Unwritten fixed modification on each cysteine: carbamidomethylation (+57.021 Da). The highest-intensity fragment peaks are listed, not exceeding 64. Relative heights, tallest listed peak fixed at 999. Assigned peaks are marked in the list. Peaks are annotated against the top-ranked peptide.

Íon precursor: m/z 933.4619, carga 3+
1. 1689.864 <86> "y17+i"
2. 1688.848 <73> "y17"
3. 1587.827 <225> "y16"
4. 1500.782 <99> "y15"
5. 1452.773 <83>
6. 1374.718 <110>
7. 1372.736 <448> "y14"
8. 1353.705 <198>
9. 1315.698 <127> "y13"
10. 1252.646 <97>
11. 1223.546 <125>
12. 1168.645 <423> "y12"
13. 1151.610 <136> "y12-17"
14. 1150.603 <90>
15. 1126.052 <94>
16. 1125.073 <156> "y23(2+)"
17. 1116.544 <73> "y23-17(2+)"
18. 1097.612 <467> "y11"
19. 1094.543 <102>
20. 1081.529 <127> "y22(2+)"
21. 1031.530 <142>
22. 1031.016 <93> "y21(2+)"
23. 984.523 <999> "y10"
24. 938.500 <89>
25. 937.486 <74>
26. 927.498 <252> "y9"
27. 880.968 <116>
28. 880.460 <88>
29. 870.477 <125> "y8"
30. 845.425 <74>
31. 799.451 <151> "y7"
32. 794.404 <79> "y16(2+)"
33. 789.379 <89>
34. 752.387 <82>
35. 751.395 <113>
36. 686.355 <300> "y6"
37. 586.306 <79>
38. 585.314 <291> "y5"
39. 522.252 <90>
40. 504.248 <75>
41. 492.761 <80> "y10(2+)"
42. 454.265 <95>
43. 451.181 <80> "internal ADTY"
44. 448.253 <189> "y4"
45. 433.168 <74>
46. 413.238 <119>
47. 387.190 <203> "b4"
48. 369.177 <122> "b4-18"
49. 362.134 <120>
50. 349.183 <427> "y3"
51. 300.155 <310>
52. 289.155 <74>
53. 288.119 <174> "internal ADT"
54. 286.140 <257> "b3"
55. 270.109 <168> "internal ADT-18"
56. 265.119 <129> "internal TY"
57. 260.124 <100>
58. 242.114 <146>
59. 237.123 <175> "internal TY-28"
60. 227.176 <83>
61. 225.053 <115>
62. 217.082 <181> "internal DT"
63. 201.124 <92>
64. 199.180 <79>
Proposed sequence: VADTYSTGSDLTSQGFALGGALTHVSSR, secure
Mods: none; Precursor mass error: +4.3 ppm; Share of listed intensity explained: 67%; Cleavages seen: 20 of 27; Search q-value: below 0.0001

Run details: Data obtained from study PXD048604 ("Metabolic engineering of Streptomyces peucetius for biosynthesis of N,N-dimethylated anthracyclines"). The analysed material came from Streptomyces peucetius subsp. caesius. enzyme=trypsin. The instrument in this experiment was Q Exactive HF; ions were fragmented by HCD.